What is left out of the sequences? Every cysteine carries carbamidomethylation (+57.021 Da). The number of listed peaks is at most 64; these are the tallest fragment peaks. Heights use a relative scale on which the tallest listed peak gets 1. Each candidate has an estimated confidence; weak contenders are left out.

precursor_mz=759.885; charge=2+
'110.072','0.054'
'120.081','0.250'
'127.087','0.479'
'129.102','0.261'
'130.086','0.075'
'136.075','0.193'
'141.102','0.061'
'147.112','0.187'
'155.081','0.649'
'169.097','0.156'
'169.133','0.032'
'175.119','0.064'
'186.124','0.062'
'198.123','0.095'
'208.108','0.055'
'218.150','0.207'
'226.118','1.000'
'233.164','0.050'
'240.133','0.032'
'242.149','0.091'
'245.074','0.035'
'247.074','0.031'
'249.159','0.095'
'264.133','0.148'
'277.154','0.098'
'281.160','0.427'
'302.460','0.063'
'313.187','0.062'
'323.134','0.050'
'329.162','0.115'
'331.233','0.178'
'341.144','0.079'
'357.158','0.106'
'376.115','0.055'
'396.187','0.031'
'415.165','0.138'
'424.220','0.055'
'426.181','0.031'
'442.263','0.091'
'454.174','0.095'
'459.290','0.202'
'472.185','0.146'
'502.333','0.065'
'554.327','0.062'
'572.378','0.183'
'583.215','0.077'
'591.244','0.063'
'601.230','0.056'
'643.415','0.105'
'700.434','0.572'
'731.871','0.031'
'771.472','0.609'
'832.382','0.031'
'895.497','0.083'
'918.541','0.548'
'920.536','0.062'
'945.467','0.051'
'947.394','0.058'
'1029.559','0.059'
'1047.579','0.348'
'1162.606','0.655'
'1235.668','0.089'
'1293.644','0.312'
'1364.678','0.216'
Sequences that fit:
#1 GPAMDEFAGALQLAK (confidence 99%)
PTMs: none
Formula: C67H107N17O21S
Calculated monoisotopic mass: 1517.7548 Da
Matched intensity: 80%
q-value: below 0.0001
Precursor neutral mass: 1517.755 Da
Peaks accounted for: 147.112 y1, 218.150 y2, 331.233 y3, 459.290 y4, 572.378 y5, 643.415 y6, 700.434 y7, 771.472 y8, 918.541 y9, 1047.579 y10, 1162.606 y11, 1293.644 y12, 1364.678 y13, 155.081 b2, 226.118 b3, 357.158 b4, 472.185 b5, 601.230 b6, 947.394 b10, 129.102 y1-H2O, 130.086 y1-NH3, 442.263 y4-NH3, 1029.559 y10-H2O, 208.108 b3-H2O, 454.174 b5-H2O, 583.215 b6-H2O, 127.087 a2, 198.123 a3, 329.162 a4, 141.102 int PA-CO, 169.097 int PA, 242.149 int LQ, 245.074 int DE, 247.074 int MD, 313.187 int ALQ, 376.115 int MDE, 415.165 int PAMD, 120.081 Imm-F

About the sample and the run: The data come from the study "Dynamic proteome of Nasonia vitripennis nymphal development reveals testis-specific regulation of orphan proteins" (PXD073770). The origin of the sample is Nasonia vitripennis. The protease used was trypsin. The instrument was Q Exactive HF.